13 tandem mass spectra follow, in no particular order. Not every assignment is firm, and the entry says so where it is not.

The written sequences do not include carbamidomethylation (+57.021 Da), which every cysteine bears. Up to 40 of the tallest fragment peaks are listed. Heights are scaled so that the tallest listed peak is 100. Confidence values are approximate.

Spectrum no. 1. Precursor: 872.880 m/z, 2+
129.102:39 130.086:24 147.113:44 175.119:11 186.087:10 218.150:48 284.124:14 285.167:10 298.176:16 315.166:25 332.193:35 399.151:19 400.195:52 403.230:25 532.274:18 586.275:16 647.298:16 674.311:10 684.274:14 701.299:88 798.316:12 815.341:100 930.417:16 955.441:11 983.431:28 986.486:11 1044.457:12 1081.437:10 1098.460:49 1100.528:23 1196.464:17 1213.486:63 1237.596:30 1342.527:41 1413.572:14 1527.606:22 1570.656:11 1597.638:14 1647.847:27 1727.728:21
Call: RQDWDNPADDEANAK
Confidence: 0.99
Also possible: -
Chemical formula: C71H105N23O29; Bond coverage: 12 of 14; Residues the ladder does not order: R1-Q2, P7-A8
Assigned peaks: b6 (815.34); b5 (701.30); b10 (1213.49); b3 (400.20); b9 (1098.46); y2 (218.15); y1 (147.11); b11 (1342.53); y1-H2O (129.10); y3 (332.19); b8 (983.43); y3-NH3 (315.17); y4 (403.23); y1-NH3 (130.09); b13 (1527.61); internal-PADD (399.15); y5 (532.27); b10-NH3 (1196.46); b4 (586.28); y9 (930.42); y6 (647.30); b5-NH3 (684.27); b12 (1413.57); internal-PAD (284.12); y10 (1044.46); b6-NH3 (798.32); a8 (955.44); internal-AN (186.09); b9-NH3 (1081.44); b2 (285.17)

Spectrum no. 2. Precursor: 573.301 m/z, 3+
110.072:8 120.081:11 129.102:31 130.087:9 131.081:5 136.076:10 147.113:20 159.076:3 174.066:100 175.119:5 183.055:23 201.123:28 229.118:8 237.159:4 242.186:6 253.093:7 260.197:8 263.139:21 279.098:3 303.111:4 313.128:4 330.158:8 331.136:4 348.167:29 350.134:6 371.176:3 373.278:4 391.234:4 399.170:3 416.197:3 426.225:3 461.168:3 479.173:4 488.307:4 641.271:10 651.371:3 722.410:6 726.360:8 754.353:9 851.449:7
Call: ASMVHDLIEAYDILK
Confidence: 0.99
Also possible: -
Chemical formula: C77H124N18O24S; Bond coverage: 10 of 14; Residues the ladder does not order: A1-S2, M3-D6
Assigned peaks: y1-H2O (129.10); y1 (147.11); imm. Y (136.08); b6 (641.27); y1-NH3 (130.09); b7 (754.35); imm. H (110.07); a7 (726.36); y2 (260.20); y7 (851.45); y2-H2O (242.19); internal-AYD (350.13); y6 (722.41); a2 (131.08); y4 (488.31); y3 (373.28); b2 (159.08); y5 (651.37); y7++ (426.23); b4-H2O (371.18)

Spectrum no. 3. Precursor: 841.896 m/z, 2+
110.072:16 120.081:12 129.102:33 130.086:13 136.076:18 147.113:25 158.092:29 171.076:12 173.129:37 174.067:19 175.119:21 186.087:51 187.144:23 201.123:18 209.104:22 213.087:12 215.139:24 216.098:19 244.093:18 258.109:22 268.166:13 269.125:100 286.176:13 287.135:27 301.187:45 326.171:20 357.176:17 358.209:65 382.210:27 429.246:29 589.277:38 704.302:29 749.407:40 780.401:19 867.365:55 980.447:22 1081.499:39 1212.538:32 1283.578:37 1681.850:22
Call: NATLAMTIYDCAGPGK
Confidence: 0.99
Also possible: -
Chemical formula: C71H115N19O24S2; Bond coverage: 13 of 15; Residues the ladder does not order: N1-A2, P14-G15
Assigned peaks: b3-H2O (269.13); y4 (358.21); y8 (867.37); b2 (186.09); y3 (301.19); y10 (1081.50); y6 (589.28); y12 (1283.58); y1-H2O (129.10); y11 (1212.54); a2 (158.09); y5 (429.25); y7 (704.30); b4-H2O (382.21); b3 (287.14); y1 (147.11); internal-TL (215.14); internal-TL-CO (187.14); y9 (980.45); imm. Y (136.08); internal-ATL (286.18); y1-NH3 (130.09); internal-ATL-H2O (268.17)

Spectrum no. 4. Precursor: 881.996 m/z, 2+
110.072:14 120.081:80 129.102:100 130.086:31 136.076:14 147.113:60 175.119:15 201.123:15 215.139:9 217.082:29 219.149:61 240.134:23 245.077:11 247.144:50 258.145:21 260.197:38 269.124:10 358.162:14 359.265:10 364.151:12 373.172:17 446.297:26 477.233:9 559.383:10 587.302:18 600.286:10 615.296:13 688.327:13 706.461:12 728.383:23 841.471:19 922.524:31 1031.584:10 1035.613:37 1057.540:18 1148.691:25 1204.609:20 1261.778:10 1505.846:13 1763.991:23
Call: KEDELLLSEFLSVIK
Confidence: 0.99
Also possible: -
Chemical formula: C81H135N17O26; Bond coverage: 12 of 14; Source protein: Baculoviral IAP repeat-containing protein 5 (LOC118264778, A0A2H1V1N5); Organism: Spodoptera frugiperda; Residues the ladder does not order: K1-E2, S8-E9
Assigned peaks: y1-H2O (129.10); imm. F (120.08); y1 (147.11); y2 (260.20); y9 (1035.61); y8 (922.52); y1-NH3 (130.09); internal-SE (217.08); y4 (446.30); y10 (1148.69); b2-H2O (240.13); b6 (728.38); b2 (258.15); b10 (1204.61); b7 (841.47); a5 (587.30); b9 (1057.54); b3 (373.17); internal-LS (201.12); internal-DEL (358.16); b5 (615.30); y13 (1505.85); internal-SEF (364.15); internal-ED (245.08); y3 (359.27); y11 (1261.78); y5 (559.38); internal-LSEF (477.23)

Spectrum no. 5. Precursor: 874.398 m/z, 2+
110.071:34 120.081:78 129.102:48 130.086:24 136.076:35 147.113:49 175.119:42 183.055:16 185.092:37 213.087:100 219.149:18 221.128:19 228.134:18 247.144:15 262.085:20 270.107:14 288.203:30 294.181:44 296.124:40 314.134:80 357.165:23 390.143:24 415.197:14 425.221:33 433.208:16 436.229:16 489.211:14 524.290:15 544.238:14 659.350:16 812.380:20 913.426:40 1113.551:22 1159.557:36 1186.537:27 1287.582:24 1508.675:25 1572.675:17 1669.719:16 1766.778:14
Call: PDTFTCITCQVMFK
Confidence: 0.99
Also possible: -
Chemical formula: C76H118N18O23S3; Bond coverage: 10 of 13; Residues the ladder does not order: P1-D2, C6-I7, C9-Q10
Assigned peaks: b2 (213.09); b3 (314.13); imm. F (120.08); y1 (147.11); y1-H2O (129.10); y2 (294.18); y7 (913.43); b3-H2O (296.12); a2 (185.09); y3 (425.22); y9 (1186.54); y10 (1287.58); y1-NH3 (130.09); internal-TCQ (390.14); y6 (812.38); internal-TC (262.09); internal-QV (228.13); y4 (524.29); internal-TCQV (489.21); b5-H2O (544.24)

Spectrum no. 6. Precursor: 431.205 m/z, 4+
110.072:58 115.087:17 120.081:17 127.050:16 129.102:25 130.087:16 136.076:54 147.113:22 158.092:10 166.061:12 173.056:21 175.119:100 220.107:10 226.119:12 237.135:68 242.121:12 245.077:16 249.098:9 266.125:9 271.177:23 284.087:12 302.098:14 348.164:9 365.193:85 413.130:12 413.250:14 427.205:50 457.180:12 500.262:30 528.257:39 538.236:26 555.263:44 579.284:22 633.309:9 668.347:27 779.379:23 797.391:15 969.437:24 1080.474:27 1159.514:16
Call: VHQYPQGDELQHDR
Confidence: 0.99
Also possible: -
Chemical formula: C73H108N24O25; Bond coverage: 9 of 13; Residues the ladder does not order: V1-H2, P5-Q6, G7-D8, H12-D13
Assigned peaks: y1 (175.12); b3 (365.19); b2 (237.14); imm. H (110.07); imm. Y (136.08); y3 (427.21); y4 (555.26); b4 (528.26); a4 (500.26); y9-NH3 (1080.47); y5 (668.35); y4-NH3 (538.24); y8 (969.44); y6-H2O (779.38); internal-GD (173.06); internal-DE (245.08); y6 (797.39); internal-GDE (302.10); internal-GDE-H2O (284.09); internal-PQ (226.12); y1-NH3 (158.09); internal-HQ (266.13); b3-NH3 (348.16)

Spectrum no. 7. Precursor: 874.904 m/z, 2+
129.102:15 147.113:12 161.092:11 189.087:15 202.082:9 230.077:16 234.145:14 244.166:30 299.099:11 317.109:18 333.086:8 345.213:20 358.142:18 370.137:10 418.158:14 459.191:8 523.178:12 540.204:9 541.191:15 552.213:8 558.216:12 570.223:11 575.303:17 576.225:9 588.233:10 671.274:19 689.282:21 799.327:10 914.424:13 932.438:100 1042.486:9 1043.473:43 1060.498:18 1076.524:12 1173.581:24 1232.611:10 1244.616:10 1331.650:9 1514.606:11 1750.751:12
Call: TSNDSAIQPMETETPK
Confidence: 0.99
Also possible: -
Chemical formula: C71H117N19O30S; Bond coverage: 11 of 15; Residues the ladder does not order: T1-S2, N3-D4, M10-E11, T12-E13
Assigned peaks: y8 (932.44); y9-NH3 (1043.47); y2 (244.17); y10 (1173.58); internal-PMETET (689.28); y3 (345.21); internal-SND (317.11); internal-PME (358.14); y9 (1060.50); y5 (575.30); internal-ND (230.08); b2 (189.09); y1-H2O (129.10); b4 (418.16); b9 (914.42); b6-H2O (558.22); y1 (147.11); internal-SND-H2O (299.10); a2 (161.09); y11 (1244.62); internal-PMETE (588.23); y9-H2O (1042.49); internal-SN (202.08); b6 (576.23); y12 (1331.65); internal-PMET (459.19)

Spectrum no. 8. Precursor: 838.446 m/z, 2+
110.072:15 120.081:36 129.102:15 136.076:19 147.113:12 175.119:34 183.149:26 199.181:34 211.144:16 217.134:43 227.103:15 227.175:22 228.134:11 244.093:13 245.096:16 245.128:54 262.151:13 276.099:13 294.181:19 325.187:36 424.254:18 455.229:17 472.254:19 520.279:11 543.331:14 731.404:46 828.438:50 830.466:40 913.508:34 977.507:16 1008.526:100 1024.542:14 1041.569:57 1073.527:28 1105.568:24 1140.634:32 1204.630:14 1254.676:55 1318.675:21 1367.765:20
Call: FPINVQM[Oxidation]VGELAVSR
Confidence: 0.99
Also possible: -
Chemical formula: C74H122N20O22S; Bond coverage: 9 of 14; Residues the ladder does not order: F1-P2, G9-V13
Assigned peaks: y10-CH4SO (1041.57); y12-CH4SO (1254.68); b2 (245.13); y7 (731.40); a2 (217.13); y8 (830.47); internal-PIN (325.19); imm. F (120.08); y9-CH4SO (913.51); y1 (175.12); y11-CH4SO (1140.63); y10 (1105.57); y12 (1318.68); y13-CH4SO (1367.77); b4 (472.25); internal-PINV (424.25); b4-NH3 (455.23); y9 (977.51); y11 (1204.63); y2 (262.15)

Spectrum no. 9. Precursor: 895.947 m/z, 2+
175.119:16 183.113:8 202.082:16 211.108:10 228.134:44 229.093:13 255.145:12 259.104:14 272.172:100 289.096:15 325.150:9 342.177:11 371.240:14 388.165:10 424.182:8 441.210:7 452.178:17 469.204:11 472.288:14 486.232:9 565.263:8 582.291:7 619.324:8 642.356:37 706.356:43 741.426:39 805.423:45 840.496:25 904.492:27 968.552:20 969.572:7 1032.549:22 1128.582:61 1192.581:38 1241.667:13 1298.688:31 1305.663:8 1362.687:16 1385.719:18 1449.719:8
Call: LNNSGLCQVVSM[Oxidation]TVPR
Confidence: 0.99
Also possible: -
Chemical formula: C73H127N23O25S2; Bond coverage: 14 of 15; Residues the ladder does not order: L1-N2
Assigned peaks: y2 (272.17); y10-CH4SO (1128.58); y7 (805.42); b2 (228.13); y6 (706.36); y7-CH4SO (741.43); y10 (1192.58); y6-CH4SO (642.36); y12-CH4SO (1298.69); y8 (904.49); y8-CH4SO (840.50); y9 (1032.55); y9-CH4SO (968.55); y13-CH4SO (1385.72); internal-NS (202.08); y1 (175.12); y12 (1362.69); internal-CQ (289.10); y4 (472.29); internal-NSG (259.10); y3 (371.24); internal-NN (229.09); y11-CH4SO (1241.67); y2-NH3 (255.15); b3 (342.18); b5-NH3 (469.20); b2-NH3 (211.11); internal-CQV (388.17); b5 (486.23); b3-NH3 (325.15); y5 (619.32); y11 (1305.66); y13 (1449.72); b6-NH3 (582.29)

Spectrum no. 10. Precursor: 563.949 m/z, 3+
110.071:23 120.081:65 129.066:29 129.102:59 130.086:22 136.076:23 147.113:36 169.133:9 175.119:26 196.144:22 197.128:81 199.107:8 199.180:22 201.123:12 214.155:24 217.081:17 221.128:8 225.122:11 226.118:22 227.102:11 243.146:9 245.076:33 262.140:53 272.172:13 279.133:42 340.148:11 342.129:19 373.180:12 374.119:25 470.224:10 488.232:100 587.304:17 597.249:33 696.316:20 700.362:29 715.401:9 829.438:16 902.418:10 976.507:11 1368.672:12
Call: QIDEEVFNKVPEDK
Confidence: 0.99
Also possible: -
Chemical formula: C74H116N18O27; Bond coverage: 7 of 13; Residues the ladder does not order: Q1-V6, P11-E12
Assigned peaks: y4 (488.23); internal-VP (197.13); imm. F (120.08); y1-H2O (129.10); y2 (262.14); y1 (147.11); internal-DE (245.08); b5-H2O (597.25); internal-DEE (374.12); a2 (214.16); y1-NH3 (130.09); b6-H2O (696.32); internal-PED (342.13); internal-DE-CO (217.08); y5 (587.30); y7 (829.44); b2-NH3 (225.12); internal-PE (227.10); y8 (976.51); b3-NH3 (340.15); y4-H2O (470.22); internal-VP-CO (169.13); internal-NK (243.15); y6 (715.40); internal-PE-CO (199.11)

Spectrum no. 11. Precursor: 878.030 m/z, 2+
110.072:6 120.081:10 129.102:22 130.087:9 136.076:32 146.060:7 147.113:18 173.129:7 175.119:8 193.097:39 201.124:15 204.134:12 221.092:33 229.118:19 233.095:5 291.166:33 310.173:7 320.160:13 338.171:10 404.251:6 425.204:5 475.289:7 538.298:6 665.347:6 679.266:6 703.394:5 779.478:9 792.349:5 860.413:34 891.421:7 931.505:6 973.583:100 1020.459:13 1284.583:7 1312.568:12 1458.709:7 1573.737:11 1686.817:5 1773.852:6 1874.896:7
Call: LLSLGANIPPPPPVITR
Confidence: 0.60
Also possible: -
Assigned peaks: y9 (973.58); y7 (779.48); y1 (175.12)

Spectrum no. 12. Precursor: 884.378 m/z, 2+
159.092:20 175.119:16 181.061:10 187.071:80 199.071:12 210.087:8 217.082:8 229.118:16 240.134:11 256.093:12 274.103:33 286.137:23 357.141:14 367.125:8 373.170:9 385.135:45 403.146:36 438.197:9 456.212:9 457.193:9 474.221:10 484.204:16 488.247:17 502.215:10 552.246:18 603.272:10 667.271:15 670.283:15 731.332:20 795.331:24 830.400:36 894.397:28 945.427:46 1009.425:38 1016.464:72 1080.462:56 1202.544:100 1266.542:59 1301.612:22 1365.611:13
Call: ESGEVWADVQDEM[Oxidation]TR
Confidence: 0.99
Also possible: -
Chemical formula: C72H110N20O30S; Bond coverage: 11 of 14; Residues the ladder does not order: E1-S2, E12-T14
Assigned peaks: y10-CH4SO (1202.54); internal-GE (187.07); y9-CH4SO (1016.46); y10 (1266.54); y9 (1080.46); y8-CH4SO (945.43); b4-H2O (385.14); y8 (1009.43); b4 (403.15); y7-CH4SO (830.40); b3 (274.10); y7 (894.40); y6 (795.33); y11-CH4SO (1301.61); imm. W (159.09); y6-CH4SO (731.33); y4 (552.25); y4-CH4SO (488.25); b5-H2O (484.20); internal-EV (229.12); y1 (175.12); y5 (667.27); b6-H2O (670.28); y11 (1365.61); b3-H2O (256.09); b2-H2O (199.07); a5 (474.22); b5 (502.22); y5-CH4SO (603.27); internal-SGEV (373.17); b2 (217.08)

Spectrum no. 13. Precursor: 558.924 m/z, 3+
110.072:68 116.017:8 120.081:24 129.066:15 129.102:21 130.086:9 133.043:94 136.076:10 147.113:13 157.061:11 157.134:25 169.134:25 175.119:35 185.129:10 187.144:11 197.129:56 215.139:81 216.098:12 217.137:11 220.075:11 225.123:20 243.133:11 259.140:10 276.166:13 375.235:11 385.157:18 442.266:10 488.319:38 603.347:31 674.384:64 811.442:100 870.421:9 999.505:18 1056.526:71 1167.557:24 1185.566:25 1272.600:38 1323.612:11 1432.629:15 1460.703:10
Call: ELCSEGGMHADLVTR
Confidence: 0.99
Also possible: -
Chemical formula: C67H111N21O25S2; Bond coverage: 12 of 14; Residues the ladder does not order: E1-L2, G7-M8
Assigned peaks: y7 (811.44); imm. C(cam) (133.04); a2 (215.14); y10 (1056.53); imm. H (110.07); y6 (674.38); y12 (1272.60); y4 (488.32); y1 (175.12); y5 (603.35); y11 (1185.57); y11-H2O (1167.56); b2-H2O (225.12); b3-H2O (385.16); y9 (999.51); y13 (1432.63); y2 (276.17); y3 (375.24); b2 (243.13); y2-NH3 (259.14)

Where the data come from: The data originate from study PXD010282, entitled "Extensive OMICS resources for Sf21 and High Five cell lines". Organisms in this study: Spodoptera frugiperda and Trichoplusia ni. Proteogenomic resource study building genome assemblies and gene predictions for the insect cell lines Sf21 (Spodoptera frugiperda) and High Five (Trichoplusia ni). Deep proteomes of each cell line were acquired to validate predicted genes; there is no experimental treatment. Digestion: trypsin. The software merged each recognised isotope cluster into one peak at charge 1.